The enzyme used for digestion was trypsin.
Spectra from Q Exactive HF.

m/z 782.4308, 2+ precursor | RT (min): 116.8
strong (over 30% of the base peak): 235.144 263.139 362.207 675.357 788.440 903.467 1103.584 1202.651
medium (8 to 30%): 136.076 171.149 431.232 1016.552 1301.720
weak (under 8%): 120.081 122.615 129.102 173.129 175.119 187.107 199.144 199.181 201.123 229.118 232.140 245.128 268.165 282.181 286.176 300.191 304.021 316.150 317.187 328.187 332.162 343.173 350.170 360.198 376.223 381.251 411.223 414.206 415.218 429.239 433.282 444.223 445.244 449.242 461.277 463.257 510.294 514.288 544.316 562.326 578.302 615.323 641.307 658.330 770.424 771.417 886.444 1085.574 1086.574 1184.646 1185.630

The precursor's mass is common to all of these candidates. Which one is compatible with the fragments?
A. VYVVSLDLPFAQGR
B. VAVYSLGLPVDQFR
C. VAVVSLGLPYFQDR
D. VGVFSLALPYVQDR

VYVVSLDLPFAQGR, labeled A.

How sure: 99%
Identified fragments:
175.119 y1
232.140 y2
360.198 y3
431.232 y4
578.302 y5
675.357 y6
788.440 y7
903.467 y8
1016.552 y9
1103.584 y10
1202.651 y11
1301.720 y12
263.139 b2
362.207 b3
461.277 b4
343.173 y3-NH3
414.206 y4-NH3
658.330 y6-NH3
771.417 y7-NH3
886.444 y8-NH3
1085.574 y10-H2O
1184.646 y11-H2O
1185.630 y11-NH3
245.128 b2-H2O
235.144 a2
433.282 a4
171.149 int. VV-CO
173.129 int. SL-CO
187.107 int. VS
199.144 int. VV
201.123 int. SL
229.118 int. LD
268.165 int. VVS-H2O
282.181 int. VSL-H2O
286.176 int. VVS
300.191 int. VSL
316.150 int. SLD
415.218 int. VSLD
444.223 int. PFAQ
449.242 int. YVVS
120.081 imm. F
136.076 imm. Y
1086.574 y10-H2O isotope